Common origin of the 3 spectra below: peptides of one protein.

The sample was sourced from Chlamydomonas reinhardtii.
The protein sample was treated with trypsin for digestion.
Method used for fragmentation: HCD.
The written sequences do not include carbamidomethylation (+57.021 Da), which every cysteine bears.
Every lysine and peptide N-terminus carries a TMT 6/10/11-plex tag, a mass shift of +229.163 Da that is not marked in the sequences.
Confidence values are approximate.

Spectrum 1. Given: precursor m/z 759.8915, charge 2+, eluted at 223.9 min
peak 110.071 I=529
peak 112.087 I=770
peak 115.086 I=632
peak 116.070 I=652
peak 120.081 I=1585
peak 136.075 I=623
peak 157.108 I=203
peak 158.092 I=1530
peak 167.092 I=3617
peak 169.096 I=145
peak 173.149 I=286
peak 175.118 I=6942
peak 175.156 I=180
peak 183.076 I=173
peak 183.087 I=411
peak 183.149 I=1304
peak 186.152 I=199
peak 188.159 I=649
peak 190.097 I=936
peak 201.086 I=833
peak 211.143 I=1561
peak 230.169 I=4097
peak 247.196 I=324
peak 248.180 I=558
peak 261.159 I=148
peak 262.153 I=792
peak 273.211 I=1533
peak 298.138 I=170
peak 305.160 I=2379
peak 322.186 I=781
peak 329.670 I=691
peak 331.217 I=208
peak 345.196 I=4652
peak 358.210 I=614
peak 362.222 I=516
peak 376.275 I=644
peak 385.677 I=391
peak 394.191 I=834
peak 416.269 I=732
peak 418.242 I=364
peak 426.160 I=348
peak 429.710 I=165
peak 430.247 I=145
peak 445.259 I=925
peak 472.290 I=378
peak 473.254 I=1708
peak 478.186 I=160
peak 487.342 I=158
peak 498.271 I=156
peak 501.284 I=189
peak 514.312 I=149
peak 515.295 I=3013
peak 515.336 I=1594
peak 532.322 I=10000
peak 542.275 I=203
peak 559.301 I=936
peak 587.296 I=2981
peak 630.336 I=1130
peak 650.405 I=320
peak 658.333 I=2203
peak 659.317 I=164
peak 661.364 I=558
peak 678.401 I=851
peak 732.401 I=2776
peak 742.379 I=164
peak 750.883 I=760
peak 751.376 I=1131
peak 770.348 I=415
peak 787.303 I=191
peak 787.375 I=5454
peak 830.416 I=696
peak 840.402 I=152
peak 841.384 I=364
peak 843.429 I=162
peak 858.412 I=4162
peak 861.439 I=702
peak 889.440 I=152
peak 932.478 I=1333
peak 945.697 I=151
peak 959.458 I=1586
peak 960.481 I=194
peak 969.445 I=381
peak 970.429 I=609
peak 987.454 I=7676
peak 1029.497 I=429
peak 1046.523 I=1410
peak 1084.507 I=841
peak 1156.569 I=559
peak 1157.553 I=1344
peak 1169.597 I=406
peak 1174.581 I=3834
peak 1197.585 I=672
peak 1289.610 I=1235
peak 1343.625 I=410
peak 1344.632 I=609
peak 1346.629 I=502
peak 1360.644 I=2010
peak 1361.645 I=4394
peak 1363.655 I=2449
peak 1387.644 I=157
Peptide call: DQNAEAEPLFR - 0.99
Peak identities: {"112.087": "immonium R-NH3", "120.081": "immonium F", "157.108": "y1-H2O", "158.092": "y1-NH3", "175.118": "y1", "183.076": "int AE-H2O", "183.149": "int PL-CO", "201.086": "int AE", "211.143": "int PL", "230.169": "whole tag", "261.159": "int LF", "298.138": "int AEP", "305.160": "y2-NH3", "322.186": "y2", "345.196": "b1", "358.210": "int PLF", "418.242": "y3-NH3", "445.259": "a2", "473.254": "b2", "514.312": "y4-H2O", "515.295": "y4-NH3", "532.322": "y4", "559.301": "a3", "587.296": "b3", "630.336": "a4", "658.333": "b4", "661.364": "y5", "732.401": "y6", "750.883": "prec-H2O^2", "751.376": "prec-NH3^2", "770.348": "b5-NH3", "787.375": "b5", "830.416": "a6", "840.402": "b6-H2O", "841.384": "b6-NH3", "843.429": "y7-H2O", "858.412": "b6", "861.439": "y7", "932.478": "y8", "959.458": "a7", "969.445": "b7-H2O", "970.429": "b7-NH3", "987.454": "b7", "1029.497": "y9-NH3", "1046.523": "y9", "1084.507": "b8", "1156.569": "y10-H2O", "1157.553": "y10-NH3", "1169.597": "a9", "1174.581": "y10", "1197.585": "b9"}

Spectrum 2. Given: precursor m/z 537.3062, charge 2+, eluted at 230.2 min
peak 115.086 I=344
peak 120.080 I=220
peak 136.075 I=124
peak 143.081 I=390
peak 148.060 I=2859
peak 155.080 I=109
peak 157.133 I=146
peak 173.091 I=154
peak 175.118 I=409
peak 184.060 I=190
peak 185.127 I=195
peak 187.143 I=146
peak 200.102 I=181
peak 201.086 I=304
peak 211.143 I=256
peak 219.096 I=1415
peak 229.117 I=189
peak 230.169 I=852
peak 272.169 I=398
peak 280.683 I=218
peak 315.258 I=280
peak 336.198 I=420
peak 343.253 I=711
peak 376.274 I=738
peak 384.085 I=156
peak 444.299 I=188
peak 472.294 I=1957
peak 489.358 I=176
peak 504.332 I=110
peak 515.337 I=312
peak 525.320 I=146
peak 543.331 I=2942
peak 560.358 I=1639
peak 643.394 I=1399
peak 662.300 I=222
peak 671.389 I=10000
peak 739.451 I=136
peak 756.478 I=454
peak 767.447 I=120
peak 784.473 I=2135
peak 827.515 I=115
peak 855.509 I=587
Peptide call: LEAQLAAE - 0.99
Peak identities: {"115.086": "int AA-CO", "143.081": "int AA", "148.060": "y1", "157.133": "int LA-CO", "185.127": "int LA", "200.102": "int AQ", "201.086": "y2-H2O", "219.096": "y2", "230.169": "whole tag", "315.258": "a1", "343.253": "b1", "444.299": "a2", "472.294": "b2", "515.337": "a3", "525.320": "b3-H2O", "543.331": "b3", "643.394": "a4", "671.389": "b4", "756.478": "a5", "767.447": "b5-NH3", "784.473": "b5", "827.515": "a6", "855.509": "b6"}

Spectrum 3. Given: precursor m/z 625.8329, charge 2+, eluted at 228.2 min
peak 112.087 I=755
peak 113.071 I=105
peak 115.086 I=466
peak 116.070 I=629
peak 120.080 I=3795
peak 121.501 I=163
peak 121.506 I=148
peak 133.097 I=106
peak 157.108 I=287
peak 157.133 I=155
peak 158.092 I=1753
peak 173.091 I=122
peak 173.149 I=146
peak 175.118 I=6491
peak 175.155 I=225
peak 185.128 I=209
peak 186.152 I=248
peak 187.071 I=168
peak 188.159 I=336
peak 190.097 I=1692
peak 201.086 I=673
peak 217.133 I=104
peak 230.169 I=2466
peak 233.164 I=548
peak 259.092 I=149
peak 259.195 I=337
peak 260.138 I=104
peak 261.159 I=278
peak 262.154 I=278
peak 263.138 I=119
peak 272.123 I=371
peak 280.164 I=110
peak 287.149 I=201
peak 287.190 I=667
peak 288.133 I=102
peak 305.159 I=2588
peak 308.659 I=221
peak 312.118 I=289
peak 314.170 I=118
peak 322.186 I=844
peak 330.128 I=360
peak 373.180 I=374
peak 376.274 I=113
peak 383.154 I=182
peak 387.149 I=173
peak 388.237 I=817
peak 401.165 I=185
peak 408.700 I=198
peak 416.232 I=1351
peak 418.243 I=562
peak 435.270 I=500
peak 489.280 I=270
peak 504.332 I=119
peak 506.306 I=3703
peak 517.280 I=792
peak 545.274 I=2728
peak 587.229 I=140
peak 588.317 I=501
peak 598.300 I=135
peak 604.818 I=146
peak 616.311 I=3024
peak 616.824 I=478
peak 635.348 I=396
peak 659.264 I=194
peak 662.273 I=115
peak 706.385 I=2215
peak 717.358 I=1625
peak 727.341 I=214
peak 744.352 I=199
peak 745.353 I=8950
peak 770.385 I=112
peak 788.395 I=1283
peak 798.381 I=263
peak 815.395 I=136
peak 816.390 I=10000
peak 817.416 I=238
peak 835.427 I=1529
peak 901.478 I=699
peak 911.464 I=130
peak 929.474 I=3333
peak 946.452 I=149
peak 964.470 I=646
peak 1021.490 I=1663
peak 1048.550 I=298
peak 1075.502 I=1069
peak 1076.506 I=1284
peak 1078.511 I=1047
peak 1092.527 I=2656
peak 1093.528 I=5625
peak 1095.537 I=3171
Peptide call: GEEAEALFR - 0.99
Peak identities: {"112.087": "immonium R-NH3", "120.080": "immonium F", "157.108": "y1-H2O", "157.133": "int AL-CO", "158.092": "y1-NH3", "173.091": "int EA-CO", "175.118": "y1", "185.128": "int AL", "201.086": "int EA", "230.169": "whole tag", "233.164": "int LF-CO", "259.092": "int EE", "259.195": "a1", "261.159": "int LF", "272.123": "int AEA", "287.190": "b1", "305.159": "y2-NH3", "312.118": "int EEA-H2O", "314.170": "int EAL", "322.186": "y2", "330.128": "int EEA", "388.237": "a2", "401.165": "int EAEA", "416.232": "b2", "418.243": "y3-NH3", "435.270": "y3", "489.280": "y4-NH3", "506.306": "y4", "517.280": "a3", "545.274": "b3", "588.317": "a4", "598.300": "b4-H2O", "616.311": "b4", "616.824": "prec-H2O^2", "635.348": "y5", "706.385": "y6", "717.358": "a5", "727.341": "b5-H2O", "745.353": "b5", "788.395": "a6", "798.381": "b6-H2O", "816.390": "b6", "817.416": "y7-H2O", "835.427": "y7", "901.478": "a7", "911.464": "b7-H2O", "929.474": "b7", "946.452": "y8-H2O", "964.470": "y8"}

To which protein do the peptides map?
Uncharacterized protein (CHLRE_12g495250v5, A0A2K3D212).

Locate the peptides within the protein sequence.
GEEAEALFR (396-404), DQNAEAEPLFR (646-656), LEAQLAAE (723-730).

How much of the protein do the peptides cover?
4% of the sequence (28 out of 730 residues).